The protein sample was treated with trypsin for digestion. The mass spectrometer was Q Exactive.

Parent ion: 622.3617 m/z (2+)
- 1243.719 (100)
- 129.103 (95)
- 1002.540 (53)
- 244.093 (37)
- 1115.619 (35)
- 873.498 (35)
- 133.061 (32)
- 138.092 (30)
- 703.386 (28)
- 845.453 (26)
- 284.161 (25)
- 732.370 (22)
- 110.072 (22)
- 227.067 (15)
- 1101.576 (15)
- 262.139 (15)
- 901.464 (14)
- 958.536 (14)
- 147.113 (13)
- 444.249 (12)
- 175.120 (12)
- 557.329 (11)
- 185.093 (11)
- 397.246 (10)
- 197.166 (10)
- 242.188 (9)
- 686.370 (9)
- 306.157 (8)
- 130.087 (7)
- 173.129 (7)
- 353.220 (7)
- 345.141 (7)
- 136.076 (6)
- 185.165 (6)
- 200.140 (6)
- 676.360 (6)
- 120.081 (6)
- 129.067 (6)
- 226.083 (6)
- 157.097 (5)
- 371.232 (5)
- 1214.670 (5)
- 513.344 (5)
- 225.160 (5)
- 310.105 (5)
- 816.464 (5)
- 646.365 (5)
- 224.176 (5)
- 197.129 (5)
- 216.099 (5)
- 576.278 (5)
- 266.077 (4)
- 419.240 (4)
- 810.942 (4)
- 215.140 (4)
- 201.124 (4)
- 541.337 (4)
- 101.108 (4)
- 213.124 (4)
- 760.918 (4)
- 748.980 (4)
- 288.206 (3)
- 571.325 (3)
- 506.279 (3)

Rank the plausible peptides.
KLEGLGATIWR (99%)

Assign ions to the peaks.
101.108: a1
175.120: y1
224.176: b2-18
225.160: b2-17
242.188: b2
353.220: b3-18
371.232: b3
513.344: a5
541.337: b5
557.329: y4-18
646.365: y5
686.370: y6-17
703.386: y6
816.464: y7
873.498: y8
1002.540: y9
1115.619: y10
1243.719: parent

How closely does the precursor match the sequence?
The deviation from the calculated m/z of 622.3615 is +0.3 ppm.

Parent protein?
UDP-N-acetylglucosamine 1-carboxyvinyltransferase 2 (murAB, P19670), residues 405 to 415.